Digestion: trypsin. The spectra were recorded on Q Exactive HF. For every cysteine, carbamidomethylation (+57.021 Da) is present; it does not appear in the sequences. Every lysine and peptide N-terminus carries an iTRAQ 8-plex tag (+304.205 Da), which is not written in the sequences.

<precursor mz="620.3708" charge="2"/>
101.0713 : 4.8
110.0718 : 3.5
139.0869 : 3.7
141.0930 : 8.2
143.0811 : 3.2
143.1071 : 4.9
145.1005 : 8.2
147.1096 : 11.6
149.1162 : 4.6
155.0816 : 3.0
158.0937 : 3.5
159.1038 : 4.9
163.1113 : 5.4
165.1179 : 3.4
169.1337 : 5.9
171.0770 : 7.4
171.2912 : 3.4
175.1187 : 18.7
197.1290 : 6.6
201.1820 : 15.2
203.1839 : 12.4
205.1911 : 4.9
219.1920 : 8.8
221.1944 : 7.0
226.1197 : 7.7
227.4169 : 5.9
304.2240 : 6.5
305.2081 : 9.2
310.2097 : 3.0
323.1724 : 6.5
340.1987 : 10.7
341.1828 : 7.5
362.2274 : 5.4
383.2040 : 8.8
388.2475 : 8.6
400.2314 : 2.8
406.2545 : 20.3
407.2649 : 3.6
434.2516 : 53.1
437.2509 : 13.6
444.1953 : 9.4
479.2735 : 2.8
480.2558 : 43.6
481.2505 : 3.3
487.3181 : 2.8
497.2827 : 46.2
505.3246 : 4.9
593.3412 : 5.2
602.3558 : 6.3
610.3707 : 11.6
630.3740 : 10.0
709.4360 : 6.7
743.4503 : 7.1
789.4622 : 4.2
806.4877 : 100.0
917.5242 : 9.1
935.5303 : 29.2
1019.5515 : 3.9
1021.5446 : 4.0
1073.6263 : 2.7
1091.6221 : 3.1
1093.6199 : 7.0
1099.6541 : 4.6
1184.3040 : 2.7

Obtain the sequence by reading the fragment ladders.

A neutral mass of 1238.727 Da follows from the precursor at m/z 620.3708 with charge 2+.

y ladder (C-terminus first), start = water + proton (19.018):
y1 175.1187: +156.1009 = R
y3 400.2314: +225.1127 = maybe P + Q; order not shown
y4 497.2827: +97.0513 = P
y5 610.3707: +113.0880 = L/I
y6 709.4360: +99.0653 = V
y7 806.4877: +97.0517 = P
Mass difference, last y ion to MH+: 433.25 = E with the terminal +304.21

b ions read from the N-terminal end; the starting point is a proton (1.007):
b1 434.2516: +433.2443 = E with the terminal +304.21
b3 630.3740: +196.1224 = maybe P + V; order not shown
b4 743.4503: +113.0763 = L/I

Partial sequence: EPVLP<gap 225.1127>R. Read L as L or I.

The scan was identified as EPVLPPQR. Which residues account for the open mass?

The gap of 225.1127 is PQ, calculated 225.111.
Total: 1238.729 Da calculated, 1238.727 Da from the precursor.

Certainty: high
Peaks accounted for:
175.1187 y1
400.2314 y3
497.2827 y4
610.3707 y5
709.4360 y6
806.4877 y7
434.2516 b1
630.3740 b3
743.4503 b4
158.0937 y1-NH3
383.2040 y3-NH3
479.2735 y4-H2O
480.2558 y4-NH3
593.3412 y5-NH3
789.4622 y7-NH3
406.2545 a1
169.1337 int(PV-CO)
197.1290 int(PV)
226.1197 int(PQ)
310.2097 int(PVL)
323.1724 int(PPQ)
407.2649 int(PVLP)
101.0713 immonium Q